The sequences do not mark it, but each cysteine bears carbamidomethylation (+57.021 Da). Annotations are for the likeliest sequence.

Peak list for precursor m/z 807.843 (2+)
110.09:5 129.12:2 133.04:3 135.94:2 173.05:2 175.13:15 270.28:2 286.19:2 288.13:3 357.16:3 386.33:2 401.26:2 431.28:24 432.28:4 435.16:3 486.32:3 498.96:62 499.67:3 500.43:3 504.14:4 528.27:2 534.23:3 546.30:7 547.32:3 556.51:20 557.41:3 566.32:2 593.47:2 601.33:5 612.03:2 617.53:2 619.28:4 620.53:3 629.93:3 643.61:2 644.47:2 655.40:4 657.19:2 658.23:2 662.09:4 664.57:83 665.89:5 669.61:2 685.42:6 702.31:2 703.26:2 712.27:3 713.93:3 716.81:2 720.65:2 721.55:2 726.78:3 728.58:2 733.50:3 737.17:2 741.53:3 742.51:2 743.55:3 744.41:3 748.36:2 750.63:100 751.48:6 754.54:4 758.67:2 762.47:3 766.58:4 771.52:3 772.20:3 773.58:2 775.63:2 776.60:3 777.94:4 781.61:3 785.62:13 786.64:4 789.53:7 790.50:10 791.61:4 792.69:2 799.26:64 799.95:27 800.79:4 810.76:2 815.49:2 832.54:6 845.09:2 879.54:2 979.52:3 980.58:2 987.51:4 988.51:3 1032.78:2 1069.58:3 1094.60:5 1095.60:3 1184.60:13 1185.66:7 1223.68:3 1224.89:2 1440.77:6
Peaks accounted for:
ion	m/z
b2	173.05
y1	175.13
y2-NH3	286.19
b3	288.13
b4-H2O	357.16
y3	431.28
y3 iso1	432.28
y7^2+	498.96
b5	504.14
y4-H2O	528.27
y4	546.30
y4 iso1	547.32
y8^2+	556.51
b6-H2O	601.33
b6	619.28
y10^2+	664.57
y5-NH3	685.42
b7-H2O	748.36
y12^2+	750.63
prec-H2O^2+	799.26
y6-NH3	832.54
y7-NH3	979.52
y7-NH3 iso1	980.58
b9	1069.58
y8-NH3	1094.60
y8-NH3 iso1	1095.60
b10	1184.60
b10 iso1	1185.66
y9-NH3	1223.68
b12	1440.77
Leading candidate: N[+0.9840]GDSEDFFRDQQR, high
Modified residues: deamidation on N1; Molecular formula: C66H95N21O27; Calculated mass: 1613.6706 Da; Protein's organism: Toxoplasma gondii; Stretches of unproven order: S4-E5, F7-R9

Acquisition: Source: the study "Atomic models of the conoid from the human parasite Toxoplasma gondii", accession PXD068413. The sample analysed here came from Toxoplasma gondii. The protease used was trypsin. MS used: Orbitrap Eclipse. The fragment scans are low resolution (about ±0.5 m/z).